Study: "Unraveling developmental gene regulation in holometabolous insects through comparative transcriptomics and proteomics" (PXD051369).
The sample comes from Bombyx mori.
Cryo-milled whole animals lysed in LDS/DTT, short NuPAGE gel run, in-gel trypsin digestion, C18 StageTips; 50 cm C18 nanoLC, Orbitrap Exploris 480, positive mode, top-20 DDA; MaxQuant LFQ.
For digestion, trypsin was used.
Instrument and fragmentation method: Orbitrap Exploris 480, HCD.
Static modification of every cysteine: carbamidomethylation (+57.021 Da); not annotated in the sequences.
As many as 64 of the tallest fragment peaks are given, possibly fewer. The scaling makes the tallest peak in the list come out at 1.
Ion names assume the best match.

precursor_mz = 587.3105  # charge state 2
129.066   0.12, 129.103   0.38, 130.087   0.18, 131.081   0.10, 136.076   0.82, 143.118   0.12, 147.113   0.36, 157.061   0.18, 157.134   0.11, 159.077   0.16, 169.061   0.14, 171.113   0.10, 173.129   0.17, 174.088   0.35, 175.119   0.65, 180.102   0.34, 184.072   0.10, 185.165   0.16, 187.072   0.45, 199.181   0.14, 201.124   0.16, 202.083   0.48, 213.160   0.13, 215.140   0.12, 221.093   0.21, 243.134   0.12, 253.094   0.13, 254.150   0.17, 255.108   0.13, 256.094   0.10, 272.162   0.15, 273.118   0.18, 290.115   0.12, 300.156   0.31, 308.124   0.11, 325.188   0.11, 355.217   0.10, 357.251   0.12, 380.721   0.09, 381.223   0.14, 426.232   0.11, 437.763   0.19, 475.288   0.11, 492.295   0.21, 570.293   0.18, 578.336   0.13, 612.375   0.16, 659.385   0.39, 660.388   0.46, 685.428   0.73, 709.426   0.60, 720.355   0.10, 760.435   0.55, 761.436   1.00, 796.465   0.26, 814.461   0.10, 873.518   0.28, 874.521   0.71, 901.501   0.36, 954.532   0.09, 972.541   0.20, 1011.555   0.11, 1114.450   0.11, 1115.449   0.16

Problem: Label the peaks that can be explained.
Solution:
129.10,y1-H2O+
130.09,y1-NH3+
147.11,y1+
174.09,a2+
184.07,b2-H2O+
202.08,b2+
255.11,b3-H2O+
256.09,b3-NH3+
273.12,b3+
325.19,int PLN
426.23,int PLNT
475.29,y4+
685.43,y6+
796.47,y7-H2O+
901.50,y8+
954.53,y9-H2O+
972.54,y9+

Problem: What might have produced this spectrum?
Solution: NSASEPLNTLK, probability 99%